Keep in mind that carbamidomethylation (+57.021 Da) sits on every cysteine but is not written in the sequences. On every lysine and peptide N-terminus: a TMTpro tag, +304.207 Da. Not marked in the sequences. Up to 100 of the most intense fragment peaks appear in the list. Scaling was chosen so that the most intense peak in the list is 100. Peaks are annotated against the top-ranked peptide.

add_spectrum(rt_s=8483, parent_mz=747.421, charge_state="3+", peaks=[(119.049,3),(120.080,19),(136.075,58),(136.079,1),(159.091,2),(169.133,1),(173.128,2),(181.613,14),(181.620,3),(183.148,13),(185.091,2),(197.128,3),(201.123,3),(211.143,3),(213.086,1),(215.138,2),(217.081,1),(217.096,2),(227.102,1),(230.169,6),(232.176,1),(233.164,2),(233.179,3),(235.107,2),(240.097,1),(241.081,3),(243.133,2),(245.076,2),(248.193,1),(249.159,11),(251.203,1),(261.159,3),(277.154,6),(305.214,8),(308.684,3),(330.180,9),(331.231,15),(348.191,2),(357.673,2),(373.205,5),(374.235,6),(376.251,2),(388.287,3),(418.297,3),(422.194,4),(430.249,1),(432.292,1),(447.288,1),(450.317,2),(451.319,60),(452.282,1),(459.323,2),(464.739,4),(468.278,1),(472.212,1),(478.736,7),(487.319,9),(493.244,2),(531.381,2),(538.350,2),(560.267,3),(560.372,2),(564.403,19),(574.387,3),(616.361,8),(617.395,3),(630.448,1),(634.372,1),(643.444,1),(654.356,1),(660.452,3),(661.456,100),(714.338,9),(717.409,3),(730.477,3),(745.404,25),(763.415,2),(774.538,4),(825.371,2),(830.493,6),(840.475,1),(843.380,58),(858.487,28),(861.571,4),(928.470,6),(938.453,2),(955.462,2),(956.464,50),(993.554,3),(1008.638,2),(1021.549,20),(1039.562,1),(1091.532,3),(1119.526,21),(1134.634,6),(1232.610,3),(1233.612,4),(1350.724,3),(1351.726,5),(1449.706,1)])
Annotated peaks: {"451.319": "y1+ +K", "564.403": "y2+ +I", "661.456": "y3+ +P", "331.231": "y3++", "774.538": "y4+ +L", "861.571": "y5+ +S", "1008.638": "y6+ +F", "472.212": "b1+ +S[Phospho]", "714.338": "b3+ +LE", "843.380": "b4+ +E", "956.464": "b5+ +I", "1119.526": "b6+ +Y", "1232.610": "b7+ +L", "643.444": "y3-H2O+", "487.319": "b2-H3PO4+", "616.361": "b3-H3PO4+", "745.404": "b4-H3PO4+", "825.371": "b4-H2O+", "858.487": "b5-H3PO4+", "938.453": "b5-H2O+", "1021.549": "b6-H3PO4+", "1134.634": "b7-H3PO4+", "928.470": "a5+", "1091.532": "a6+", "173.128": "int(SL-CO)", "183.148": "int(LP-CO)", "201.123": "int(SL)", "211.143": "int(LP)", "215.138": "int(LE-CO)", "217.096": "int(FS-H2O)", "233.164": "int(LF-CO)", "235.107": "int(FS)", "243.133": "int(LE)", "249.159": "int(IY-CO)", "261.159": "int(LF)", "277.154": "int(IY)", "330.180": "int(LFS-H2O)", "348.191": "int(LFS)", "120.080": "F immonium", "136.075": "Y immonium", "305.214": "intact tag", "1233.612": "b7+ 13C"}
Peptide: S[Phospho]LEEIYLFSLPIK
Confidence in the match: 0.99
PTMs: phosphorylation on S1; Theoretical neutral mass: 2239.2402 Da; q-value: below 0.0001; Protein: Small ribosomal subunit protein uS5 (RPS2, P15880); Location: 77-89; Stretches of unproven order: L2-E3

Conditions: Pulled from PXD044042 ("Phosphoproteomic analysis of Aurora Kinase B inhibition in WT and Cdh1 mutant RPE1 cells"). Species of origin: Homo sapiens. For digestion, trypsin was used. Setup: Orbitrap Eclipse, HCD.